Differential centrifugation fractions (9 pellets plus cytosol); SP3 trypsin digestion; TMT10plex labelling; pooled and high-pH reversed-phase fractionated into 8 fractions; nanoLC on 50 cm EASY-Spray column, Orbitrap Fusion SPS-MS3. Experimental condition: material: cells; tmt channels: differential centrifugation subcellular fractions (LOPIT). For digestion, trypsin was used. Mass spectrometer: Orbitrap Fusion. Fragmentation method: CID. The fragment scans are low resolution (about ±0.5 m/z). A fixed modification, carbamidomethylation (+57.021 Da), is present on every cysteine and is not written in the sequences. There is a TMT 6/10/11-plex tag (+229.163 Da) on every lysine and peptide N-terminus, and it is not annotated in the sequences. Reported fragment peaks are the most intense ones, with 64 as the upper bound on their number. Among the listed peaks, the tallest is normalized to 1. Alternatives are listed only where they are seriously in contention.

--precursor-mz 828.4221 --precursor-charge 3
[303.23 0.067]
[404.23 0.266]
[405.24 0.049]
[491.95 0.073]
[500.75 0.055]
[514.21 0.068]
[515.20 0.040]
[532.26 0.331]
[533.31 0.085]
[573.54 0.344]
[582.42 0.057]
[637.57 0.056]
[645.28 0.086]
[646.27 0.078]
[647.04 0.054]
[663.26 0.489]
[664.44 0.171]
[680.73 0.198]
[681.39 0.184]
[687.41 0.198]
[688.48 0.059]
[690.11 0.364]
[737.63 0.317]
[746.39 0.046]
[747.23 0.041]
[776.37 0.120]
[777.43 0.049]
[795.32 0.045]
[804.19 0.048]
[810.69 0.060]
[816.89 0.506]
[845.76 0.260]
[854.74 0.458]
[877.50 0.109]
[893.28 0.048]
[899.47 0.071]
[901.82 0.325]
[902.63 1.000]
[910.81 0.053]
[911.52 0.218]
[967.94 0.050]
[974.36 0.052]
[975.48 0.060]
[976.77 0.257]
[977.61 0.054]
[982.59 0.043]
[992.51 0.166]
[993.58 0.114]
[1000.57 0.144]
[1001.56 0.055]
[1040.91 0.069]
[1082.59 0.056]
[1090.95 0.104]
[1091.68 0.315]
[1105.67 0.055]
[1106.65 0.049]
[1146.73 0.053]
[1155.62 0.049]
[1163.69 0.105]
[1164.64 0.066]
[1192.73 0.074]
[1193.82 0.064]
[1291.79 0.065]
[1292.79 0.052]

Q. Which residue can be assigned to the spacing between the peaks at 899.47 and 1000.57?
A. It works out to 101.10, which fits threonine (T) (residue mass 101.05).

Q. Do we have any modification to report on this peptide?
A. The answer is no.

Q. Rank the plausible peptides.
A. VIMNPDTYQSLDTLMQTQR (near certain)

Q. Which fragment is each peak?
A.
303.23 y2
404.23 y3
532.26 y4
663.26 y5
776.37 y6
877.50 y7
992.51 y8
1105.67 y9
1192.73 y10
687.41 b4
899.47 b6
1000.57 b7
1163.69 b8
1291.79 b9
690.11 b10²⁺
746.39 b11²⁺
854.74 b13²⁺
976.77 b15²⁺
1090.95 b17²⁺
514.21 y4-H2O
645.28 y5-H2O
975.48 y8-NH3
982.59 b7-H2O
737.63 b11-H2O²⁺
405.24 y3 iso1
533.31 y4 iso1
664.44 y5 iso1
688.48 b4 iso1
777.43 y6 iso1
993.58 y8 iso1
1001.56 b7 iso1
1164.64 b8 iso1
1193.82 y10 iso1
1292.79 b9 iso1

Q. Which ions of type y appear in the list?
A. y2, y3, y4, y5, y6, y7, y8, y9 and y10.